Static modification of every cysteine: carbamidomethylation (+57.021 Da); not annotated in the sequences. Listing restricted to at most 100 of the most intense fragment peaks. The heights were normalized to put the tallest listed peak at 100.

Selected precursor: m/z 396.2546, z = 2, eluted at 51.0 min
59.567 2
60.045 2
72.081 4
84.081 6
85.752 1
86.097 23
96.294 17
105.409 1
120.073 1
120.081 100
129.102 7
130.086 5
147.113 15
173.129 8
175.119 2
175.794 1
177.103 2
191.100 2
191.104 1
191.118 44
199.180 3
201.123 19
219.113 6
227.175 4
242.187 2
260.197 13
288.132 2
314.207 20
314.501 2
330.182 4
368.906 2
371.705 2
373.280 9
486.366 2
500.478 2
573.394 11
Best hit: AFSILLK
P(correct): 99%
Not ruled out: nothing close
Modifications: none | Error: -0.8 ppm | Bond coverage: 5 of 6 | Protein's organism: Escherichia coli | Neutral mass: 790.495 Da
Matched peaks: 60.045 imm. S, 84.081 imm. K-NH3, 86.097 imm. L/I, 120.081 imm. F, 129.102 y1-H2O+, 130.086 y1-NH3+, 147.113 y1+, 173.129 int(SI-CO), 191.118 a2+, 199.180 int(IL-CO), 201.123 int(SI), 219.113 b2+, 227.175 int(IL), 242.187 y2-H2O+, 260.197 y2+, 288.132 b3-H2O+, 314.207 int(SIL), 373.280 y3+, 486.366 y4+, 573.394 y5+

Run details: Sample: Escherichia coli. Digest: trypsin. Mass spectrometer Q Exactive, fragmentation HCD.